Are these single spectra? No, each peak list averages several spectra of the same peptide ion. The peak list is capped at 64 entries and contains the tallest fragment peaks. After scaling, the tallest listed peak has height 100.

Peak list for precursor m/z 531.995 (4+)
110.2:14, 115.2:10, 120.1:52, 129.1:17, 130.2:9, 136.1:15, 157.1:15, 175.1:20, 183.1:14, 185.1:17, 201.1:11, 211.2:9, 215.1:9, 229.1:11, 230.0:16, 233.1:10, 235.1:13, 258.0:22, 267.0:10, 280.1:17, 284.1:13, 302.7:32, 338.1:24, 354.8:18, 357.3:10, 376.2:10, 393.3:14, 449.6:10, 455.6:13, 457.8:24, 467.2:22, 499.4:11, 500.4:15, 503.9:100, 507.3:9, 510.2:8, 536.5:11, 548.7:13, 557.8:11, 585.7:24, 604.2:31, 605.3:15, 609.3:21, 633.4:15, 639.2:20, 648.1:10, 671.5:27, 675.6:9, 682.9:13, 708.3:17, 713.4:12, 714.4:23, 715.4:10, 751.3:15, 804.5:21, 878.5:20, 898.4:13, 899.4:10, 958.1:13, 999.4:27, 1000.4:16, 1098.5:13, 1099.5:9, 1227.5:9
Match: IPC(+57.02)FGGEHEVTFFHEYR
ID confidence: 0.99
Formula: C98H133N25O27S; Calculated monoisotopic mass: 2123.9523 Da; Cleavages seen: 10 of 16
Ions assigned:
110.2:14 ?, 115.2:10 ?, 120.1:52 immonium F, 129.1:17 ?, 130.2:9 ?, 136.1:15 immonium Y, 157.1:15 y1-H2O, 175.1:20 y1, 183.1:14 a2, 185.1:17 ?, 201.1:11 ?, 211.2:9 b2, 215.1:9 ?, 229.1:11 ?, 230.0:16 ?, 233.1:10 ?, 235.1:13 ?, 258.0:22 ?, 267.0:10 ?, 280.1:17 ?, 284.1:13 ?, 302.7:32 y4++, 338.1:24 y2, 354.8:18 ?, 357.3:10 ?, 376.2:10 y5++, 393.3:14 ?, 449.6:10 b8++ or y6++, 455.6:13 ?, 457.8:24 ?, 467.2:22 y3, 499.4:11 ?, 500.4:15 y7++, 503.9:100 ?, 507.3:9 ?, 510.2:8 ?, 536.5:11 ?, 548.7:13 ?, 557.8:11 ?, 585.7:24 ?, 604.2:31 y4, 605.3:15 y4 isotope, 609.3:21 ?, 633.4:15 ?, 639.2:20 y15+++, 648.1:10 ?, 671.5:27 ?, 675.6:9 ?, 682.9:13 y10++, 708.3:17 ?, 713.4:12 ?, 714.4:23 ?, 715.4:10 ?, 751.3:15 y5, 804.5:21 y13++, 878.5:20 ?, 898.4:13 y6 or b8, 899.4:10 ?, 958.1:13 y15++, 999.4:27 y7, 1000.4:16 y7 isotope, 1098.5:13 y8, 1099.5:9 y8 isotope, 1227.5:9 y9 or b11

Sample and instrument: Species of origin: Zea mays. Spectra were acquired by HCD fragmentation. Fragment masses are of low resolution, good to about 0.5 m/z.